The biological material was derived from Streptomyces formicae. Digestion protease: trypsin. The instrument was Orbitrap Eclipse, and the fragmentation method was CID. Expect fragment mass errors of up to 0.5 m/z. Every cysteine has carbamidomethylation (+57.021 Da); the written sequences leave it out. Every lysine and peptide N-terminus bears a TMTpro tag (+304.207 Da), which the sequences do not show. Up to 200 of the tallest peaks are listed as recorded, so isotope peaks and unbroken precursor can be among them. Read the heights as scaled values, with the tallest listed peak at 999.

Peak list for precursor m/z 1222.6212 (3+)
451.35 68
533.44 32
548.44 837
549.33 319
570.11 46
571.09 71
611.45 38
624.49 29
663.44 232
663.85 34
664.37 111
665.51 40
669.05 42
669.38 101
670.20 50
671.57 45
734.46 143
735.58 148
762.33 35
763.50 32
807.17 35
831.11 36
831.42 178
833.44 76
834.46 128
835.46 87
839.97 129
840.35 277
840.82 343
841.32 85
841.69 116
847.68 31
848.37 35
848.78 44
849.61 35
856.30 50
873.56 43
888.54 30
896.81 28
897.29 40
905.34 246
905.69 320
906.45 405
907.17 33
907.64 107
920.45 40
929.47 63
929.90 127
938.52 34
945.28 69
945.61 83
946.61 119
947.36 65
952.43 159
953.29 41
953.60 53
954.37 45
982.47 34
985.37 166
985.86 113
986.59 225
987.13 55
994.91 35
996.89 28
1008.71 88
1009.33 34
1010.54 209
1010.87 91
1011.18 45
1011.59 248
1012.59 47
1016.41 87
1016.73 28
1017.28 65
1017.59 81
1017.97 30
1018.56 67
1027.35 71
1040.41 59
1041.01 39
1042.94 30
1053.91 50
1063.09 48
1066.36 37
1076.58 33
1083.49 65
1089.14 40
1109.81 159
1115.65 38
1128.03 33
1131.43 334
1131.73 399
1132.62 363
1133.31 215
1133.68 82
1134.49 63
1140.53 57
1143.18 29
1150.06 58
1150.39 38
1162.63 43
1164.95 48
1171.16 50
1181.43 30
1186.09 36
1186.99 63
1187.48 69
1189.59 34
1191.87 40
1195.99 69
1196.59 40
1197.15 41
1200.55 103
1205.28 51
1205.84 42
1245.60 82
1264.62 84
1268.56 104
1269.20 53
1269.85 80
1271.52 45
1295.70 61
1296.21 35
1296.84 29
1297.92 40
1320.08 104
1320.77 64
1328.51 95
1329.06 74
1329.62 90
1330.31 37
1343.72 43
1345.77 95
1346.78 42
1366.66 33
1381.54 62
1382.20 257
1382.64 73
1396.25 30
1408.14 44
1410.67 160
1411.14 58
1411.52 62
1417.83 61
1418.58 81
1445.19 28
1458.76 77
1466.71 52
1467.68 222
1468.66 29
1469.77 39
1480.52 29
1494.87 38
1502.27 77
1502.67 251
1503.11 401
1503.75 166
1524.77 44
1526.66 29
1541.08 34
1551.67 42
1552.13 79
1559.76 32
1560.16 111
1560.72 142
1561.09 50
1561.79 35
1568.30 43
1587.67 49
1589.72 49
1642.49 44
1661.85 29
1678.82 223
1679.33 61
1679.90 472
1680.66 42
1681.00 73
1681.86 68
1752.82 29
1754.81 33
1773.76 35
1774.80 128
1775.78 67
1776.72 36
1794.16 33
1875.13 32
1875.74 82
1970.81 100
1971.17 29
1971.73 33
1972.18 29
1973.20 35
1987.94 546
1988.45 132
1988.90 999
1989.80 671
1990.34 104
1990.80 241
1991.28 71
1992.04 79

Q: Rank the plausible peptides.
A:
1. EVTEAAPEPDDEWTLPGGTAWVYLADPK | 99%

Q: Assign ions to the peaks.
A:
451.35 y1
533.44 b2
548.44 y2
549.33 y2 13C
663.44 y3
734.46 y4
834.46 b5
835.46 b5 13C
839.97 y13^2+
905.69 b6
1010.54 y6
1109.81 y7
1131.73 b8
1200.55 a9
1268.56 y20^2+
1295.70 y8
1328.51 b22^2+
1343.72 b10
1366.66 y9
1410.67 b23^2+
1458.76 b11
1467.68 y10
1468.66 y10 13C
1502.67 b25^2+
1524.77 y11
1560.16 b26^2+
1587.67 b12
1678.82 y13
1773.76 b13
1987.94 b15

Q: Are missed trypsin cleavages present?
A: None.

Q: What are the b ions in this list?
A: b2, b5, b6, b8, b10, b11, b12, b13, b15, b22, b23, b25 and b26.